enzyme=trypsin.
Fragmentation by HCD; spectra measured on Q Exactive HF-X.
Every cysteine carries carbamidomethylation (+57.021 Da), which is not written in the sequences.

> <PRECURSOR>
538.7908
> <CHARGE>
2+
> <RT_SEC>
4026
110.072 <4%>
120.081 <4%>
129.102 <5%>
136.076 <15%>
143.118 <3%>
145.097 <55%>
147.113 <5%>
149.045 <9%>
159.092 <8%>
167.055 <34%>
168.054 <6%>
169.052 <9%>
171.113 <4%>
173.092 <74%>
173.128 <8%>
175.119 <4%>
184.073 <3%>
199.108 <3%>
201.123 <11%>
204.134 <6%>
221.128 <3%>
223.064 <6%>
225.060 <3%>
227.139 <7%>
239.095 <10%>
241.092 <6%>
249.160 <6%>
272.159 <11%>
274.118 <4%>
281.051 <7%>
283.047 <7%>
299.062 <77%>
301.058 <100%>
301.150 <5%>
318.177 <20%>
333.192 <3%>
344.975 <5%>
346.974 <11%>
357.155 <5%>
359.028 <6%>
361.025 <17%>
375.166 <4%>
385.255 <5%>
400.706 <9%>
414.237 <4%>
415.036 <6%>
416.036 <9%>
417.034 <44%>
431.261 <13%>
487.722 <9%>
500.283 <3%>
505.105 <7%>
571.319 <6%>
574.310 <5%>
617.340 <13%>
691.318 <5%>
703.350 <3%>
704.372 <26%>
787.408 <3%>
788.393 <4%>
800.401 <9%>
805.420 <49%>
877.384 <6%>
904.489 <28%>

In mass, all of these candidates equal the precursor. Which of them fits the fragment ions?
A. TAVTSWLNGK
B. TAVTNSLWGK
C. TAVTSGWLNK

A - TAVTSWLNGK. Matched b and y ions by option: 10 for A, 7 for B and 8 for C.

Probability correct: 99%
Labelled peaks:
m/z 147.11: y1
m/z 204.13: y2
m/z 318.18: y3
m/z 431.26: y4
m/z 617.34: y5
m/z 704.37: y6
m/z 805.42: y7
m/z 904.49: y8
m/z 173.09: b2
m/z 272.16: b3
m/z 129.10: y1-H2O
m/z 301.15: y3-NH3
m/z 414.24: y4-NH3
m/z 787.41: y7-H2O
m/z 788.39: y7-NH3
m/z 145.10: a2
m/z 357.16: int. TSW-H2O
m/z 375.17: int. TSW
m/z 159.09: immonium W